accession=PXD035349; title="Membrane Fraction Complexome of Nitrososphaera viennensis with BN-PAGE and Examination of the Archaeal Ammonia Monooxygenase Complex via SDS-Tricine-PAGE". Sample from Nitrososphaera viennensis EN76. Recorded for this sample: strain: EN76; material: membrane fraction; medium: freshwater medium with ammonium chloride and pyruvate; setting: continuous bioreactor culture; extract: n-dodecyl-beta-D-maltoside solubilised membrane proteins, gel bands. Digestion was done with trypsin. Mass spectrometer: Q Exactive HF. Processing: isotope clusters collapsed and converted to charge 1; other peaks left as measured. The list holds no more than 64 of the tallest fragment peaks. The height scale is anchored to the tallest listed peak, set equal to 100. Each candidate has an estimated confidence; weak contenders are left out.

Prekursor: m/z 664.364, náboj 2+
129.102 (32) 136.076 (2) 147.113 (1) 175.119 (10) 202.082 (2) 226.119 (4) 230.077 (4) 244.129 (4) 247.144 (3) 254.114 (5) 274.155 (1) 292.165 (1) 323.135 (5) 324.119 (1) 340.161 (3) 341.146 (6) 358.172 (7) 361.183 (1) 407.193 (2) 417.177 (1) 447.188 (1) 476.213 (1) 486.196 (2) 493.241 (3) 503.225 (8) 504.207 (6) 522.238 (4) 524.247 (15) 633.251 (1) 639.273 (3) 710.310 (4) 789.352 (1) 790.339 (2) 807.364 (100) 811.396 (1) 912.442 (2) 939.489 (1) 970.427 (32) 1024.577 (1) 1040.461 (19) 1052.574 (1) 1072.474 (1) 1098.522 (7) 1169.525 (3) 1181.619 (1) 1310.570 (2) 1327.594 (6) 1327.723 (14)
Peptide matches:
- VARPGIEESIEK (confidence 90%)
Formula: C57H98N16O20
Calculated monoisotopic mass: 1326.7143 Da
Cleavages seen: 3 of 11
Source protein: ABC-1 domain-containing protein (NVIE_027970, A0A060HKN0)
Peak annotations:
129.102 (32)[y1-H2O] 136.076 (2)[?] 147.113 (1)[y1] 175.119 (10)[?] 202.082 (2)[?] 226.119 (4)[?] 230.077 (4)[?] 244.129 (4)[?] 247.144 (3)[?] 254.114 (5)[?] 274.155 (1)[?] 292.165 (1)[?] 323.135 (5)[?] 324.119 (1)[?] 340.161 (3)[?] 341.146 (6)[?] 358.172 (7)[?] 361.183 (1)[?] 407.193 (2)[?] 417.177 (1)[?] 447.188 (1)[?] 476.213 (1)[?] 486.196 (2)[?] 493.241 (3)[?] 503.225 (8)[?] 504.207 (6)[?] 522.238 (4)[?] 524.247 (15)[?] 633.251 (1)[?] 639.273 (3)[?] 710.310 (4)[?] 789.352 (1)[?] 790.339 (2)[?] 807.364 (100)[?] 811.396 (1)[?] 912.442 (2)[?] 939.489 (1)[b9] 970.427 (32)[?] 1024.577 (1)[a10] 1040.461 (19)[?] 1052.574 (1)[b10] 1072.474 (1)[?] 1098.522 (7)[?] 1169.525 (3)[?] 1181.619 (1)[b11] 1310.570 (2)[?] 1327.594 (6)[?] 1327.723 (14)[p]